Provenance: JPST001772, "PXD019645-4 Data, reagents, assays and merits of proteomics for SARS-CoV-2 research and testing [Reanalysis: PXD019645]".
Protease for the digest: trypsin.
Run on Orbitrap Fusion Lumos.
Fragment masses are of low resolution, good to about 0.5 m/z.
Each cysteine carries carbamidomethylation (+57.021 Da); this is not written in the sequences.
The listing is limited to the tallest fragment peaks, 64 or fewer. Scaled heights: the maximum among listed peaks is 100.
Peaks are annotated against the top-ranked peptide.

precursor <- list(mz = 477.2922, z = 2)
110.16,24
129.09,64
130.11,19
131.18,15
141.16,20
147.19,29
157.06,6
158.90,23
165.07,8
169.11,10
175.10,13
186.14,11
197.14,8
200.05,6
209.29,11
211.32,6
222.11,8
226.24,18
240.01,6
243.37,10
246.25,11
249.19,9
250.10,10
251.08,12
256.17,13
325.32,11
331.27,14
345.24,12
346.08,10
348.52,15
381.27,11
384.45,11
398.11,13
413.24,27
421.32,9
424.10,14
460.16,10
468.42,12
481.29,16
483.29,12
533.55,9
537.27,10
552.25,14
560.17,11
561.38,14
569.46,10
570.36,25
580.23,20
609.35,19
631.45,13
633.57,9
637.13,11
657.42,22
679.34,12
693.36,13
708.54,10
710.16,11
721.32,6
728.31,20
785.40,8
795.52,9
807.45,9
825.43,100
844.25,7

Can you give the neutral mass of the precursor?
952.570 Da, from (m/z − 1.00728) × 2.

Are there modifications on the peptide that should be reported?
The answer is no.

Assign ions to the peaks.
147.19 y1 +K | 246.25 y2 +V | 345.24 y3 +V | 570.36 y5 +PQ | 657.42 y6 +S | 728.31 y7 +A | 825.43 y8 +P | 413.24 y8++ | 226.24 b2 +KP | 481.29 b5 +ASP | 609.35 b6 +Q | 807.45 b8 +VV | 129.09 y1-H2O | 468.42 parent-H2O++

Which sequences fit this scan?
KPASPQVVK [0.99]

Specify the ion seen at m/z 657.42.
The m/z 657.42 peak is y6, meaning the last 6 residues (SPQVVK), charge 1+.

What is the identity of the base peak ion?
The peak at m/z 825.43 comes from y8, that is, the last 8 residues (PASPQVVK), charge 1+.